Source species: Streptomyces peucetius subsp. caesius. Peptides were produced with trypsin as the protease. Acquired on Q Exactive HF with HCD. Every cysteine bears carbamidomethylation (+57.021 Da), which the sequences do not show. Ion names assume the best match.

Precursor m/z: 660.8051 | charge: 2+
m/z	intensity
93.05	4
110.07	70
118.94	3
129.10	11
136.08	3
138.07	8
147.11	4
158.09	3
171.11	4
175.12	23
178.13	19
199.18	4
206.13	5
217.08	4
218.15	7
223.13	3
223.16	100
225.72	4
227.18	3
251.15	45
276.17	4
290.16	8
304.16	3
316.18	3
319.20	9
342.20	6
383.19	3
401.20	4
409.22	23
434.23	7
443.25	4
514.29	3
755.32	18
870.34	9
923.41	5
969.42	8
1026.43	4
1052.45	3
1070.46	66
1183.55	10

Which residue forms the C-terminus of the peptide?
Arginine (R).

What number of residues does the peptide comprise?
11 residues in total.

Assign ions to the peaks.
- 175.12: y1+ +R
- 409.22: y3+ +AY
- 755.32: y6+ +CAD
- 870.34: y7+ +D
- 1070.46: y9+ +TV
- 1183.55: y10+ +I
- 251.15: b2+ +HI
- 158.09: y1-NH3+
- 1052.45: y9-H2O+
- 223.16: a2+
- 110.07: Imm-H
- 136.08: Imm-Y

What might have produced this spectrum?
HITVDCADAYR
How sure: 0.99

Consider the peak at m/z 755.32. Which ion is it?
Peak m/z 755.32 -> y6+: the last 6 residues (CADAYR), charge 1+.

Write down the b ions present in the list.
b2.